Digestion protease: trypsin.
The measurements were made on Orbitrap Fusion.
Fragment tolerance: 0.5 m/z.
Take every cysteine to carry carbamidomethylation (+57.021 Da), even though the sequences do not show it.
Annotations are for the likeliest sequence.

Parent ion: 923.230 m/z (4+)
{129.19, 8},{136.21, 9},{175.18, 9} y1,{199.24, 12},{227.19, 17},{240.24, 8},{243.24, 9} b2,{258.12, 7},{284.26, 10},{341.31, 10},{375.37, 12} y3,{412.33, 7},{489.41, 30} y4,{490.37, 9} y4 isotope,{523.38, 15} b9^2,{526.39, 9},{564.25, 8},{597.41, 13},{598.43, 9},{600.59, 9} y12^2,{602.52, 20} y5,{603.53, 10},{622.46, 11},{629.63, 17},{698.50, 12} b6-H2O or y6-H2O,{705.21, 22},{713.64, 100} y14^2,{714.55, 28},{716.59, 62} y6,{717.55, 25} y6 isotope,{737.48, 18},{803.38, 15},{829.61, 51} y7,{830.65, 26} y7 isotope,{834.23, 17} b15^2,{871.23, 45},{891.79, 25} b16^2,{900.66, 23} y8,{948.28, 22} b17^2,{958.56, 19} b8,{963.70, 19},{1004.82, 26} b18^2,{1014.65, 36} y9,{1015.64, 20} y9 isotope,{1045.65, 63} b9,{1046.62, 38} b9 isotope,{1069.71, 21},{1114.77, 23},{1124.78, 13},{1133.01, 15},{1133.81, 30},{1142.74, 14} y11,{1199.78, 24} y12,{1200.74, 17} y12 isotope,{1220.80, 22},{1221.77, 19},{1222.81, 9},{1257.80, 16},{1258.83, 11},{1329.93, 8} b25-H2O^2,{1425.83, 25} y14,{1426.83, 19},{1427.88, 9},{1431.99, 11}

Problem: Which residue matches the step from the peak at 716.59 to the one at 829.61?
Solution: The separation is 113.02, consistent with leucine or isoleucine (L/I) at residue mass 113.08.

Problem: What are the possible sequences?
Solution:
1) LEKESEELSPPSQIVDLLEQPEGGANALNINSLR (prob. 0.99)

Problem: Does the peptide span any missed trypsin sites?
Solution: Cleavage did not occur after K3; the total is 1.

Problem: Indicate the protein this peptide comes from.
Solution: Protein REDUCED CHLOROPLAST COVERAGE 1 (REC1, F4HS99), residues 466 to 499 (shared; other genes: 4).

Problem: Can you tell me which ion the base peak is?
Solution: Assignment for m/z 713.64: y14^2, i.e. the last 14 residues (PEGGANALNINSLR), charge 2+.